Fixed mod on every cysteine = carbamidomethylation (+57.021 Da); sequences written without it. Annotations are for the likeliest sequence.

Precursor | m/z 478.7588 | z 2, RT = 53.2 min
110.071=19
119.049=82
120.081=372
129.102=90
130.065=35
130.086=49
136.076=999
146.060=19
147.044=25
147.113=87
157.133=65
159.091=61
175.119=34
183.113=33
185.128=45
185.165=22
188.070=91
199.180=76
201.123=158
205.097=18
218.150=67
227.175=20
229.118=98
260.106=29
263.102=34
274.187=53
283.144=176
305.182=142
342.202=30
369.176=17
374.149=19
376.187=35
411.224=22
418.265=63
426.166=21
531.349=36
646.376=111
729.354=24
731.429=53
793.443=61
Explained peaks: 147.113 y1, 218.150 y2, 305.182 y3, 418.265 y4, 531.349 y5, 646.376 y6, 793.443 y7, 426.166 b3, 129.102 y1-H2O, 130.086 y1-NH3, 201.123 y2-NH3, 283.144 a2, 199.180 LL-CO internal, 227.175 LL internal, 229.118 DL internal, 263.102 FD internal, 342.202 DLL internal, 376.187 FDL internal, 120.081 imm(F), 136.076 imm(Y)
Candidate sequences:
* YFDLLSAK [99%]
PTMs: none; Chemical formula: C46H69N9O13; Precursor mass error: +1.6 ppm; Bonds covered: 7 of 7; From protein: Phycobiliprotein ApcE (apcE, P28035); Neutral mass: 955.503 Da

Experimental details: The specimen is from Synechococcus elongatus PCC 7942 = FACHB-805. Protease used: trypsin. These spectra were measured on Q Exactive.